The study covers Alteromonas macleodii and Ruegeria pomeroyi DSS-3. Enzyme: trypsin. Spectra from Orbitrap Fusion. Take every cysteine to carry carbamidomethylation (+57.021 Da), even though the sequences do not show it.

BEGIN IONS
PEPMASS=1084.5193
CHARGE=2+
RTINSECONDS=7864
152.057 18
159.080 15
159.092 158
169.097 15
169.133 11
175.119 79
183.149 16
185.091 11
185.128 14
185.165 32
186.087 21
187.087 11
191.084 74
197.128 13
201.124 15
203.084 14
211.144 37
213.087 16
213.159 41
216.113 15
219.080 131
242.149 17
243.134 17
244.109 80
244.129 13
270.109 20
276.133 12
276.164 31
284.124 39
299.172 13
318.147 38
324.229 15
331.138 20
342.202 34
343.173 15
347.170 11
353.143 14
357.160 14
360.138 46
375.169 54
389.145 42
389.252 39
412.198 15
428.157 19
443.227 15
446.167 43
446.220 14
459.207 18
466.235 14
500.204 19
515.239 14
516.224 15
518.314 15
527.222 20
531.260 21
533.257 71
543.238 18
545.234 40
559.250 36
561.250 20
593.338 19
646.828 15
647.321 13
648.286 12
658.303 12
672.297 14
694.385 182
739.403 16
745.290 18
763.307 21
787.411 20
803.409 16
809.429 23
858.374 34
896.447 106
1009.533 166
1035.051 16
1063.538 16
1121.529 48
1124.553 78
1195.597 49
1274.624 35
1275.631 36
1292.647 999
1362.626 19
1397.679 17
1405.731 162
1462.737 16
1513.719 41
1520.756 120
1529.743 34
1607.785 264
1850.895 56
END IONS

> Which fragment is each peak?
mz,ion
159.092,immonium W
169.097,internal PA
175.119,y1
183.149,internal LP-CO
191.084,a2
201.124,internal LS
211.144,internal LP
216.113,internal GW-CO
219.080,b2
244.109,internal GW
276.164,y2
284.124,internal PAD
318.147,b3
331.138,internal GWS
357.160,b4-H2O
375.169,b4
389.145,internal WSD
389.252,y3
446.167,internal GWSD
518.314,y4-H2O
533.257,a5
543.238,b5-H2O
561.250,b5
593.338,y5
646.828,y12++
648.286,b6
694.385,y6
745.290,b7-H2O
763.307,b7
858.374,b8-H2O
896.447,y8
1009.533,y9
1124.553,y10
1195.597,y11
1274.624,y12-H2O
1275.631,y12-NH3
1292.647,y12
1405.731,y13
1520.756,y14
1607.785,y15
1850.895,y17

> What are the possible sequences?
SMVGWSDLPADLSDTGFLTR (99%)

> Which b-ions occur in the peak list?
b2, b3, b4, b5, b6 and b7.

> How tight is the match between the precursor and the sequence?
We calculate m/z 1084.5201, so the error is -0.7 ppm.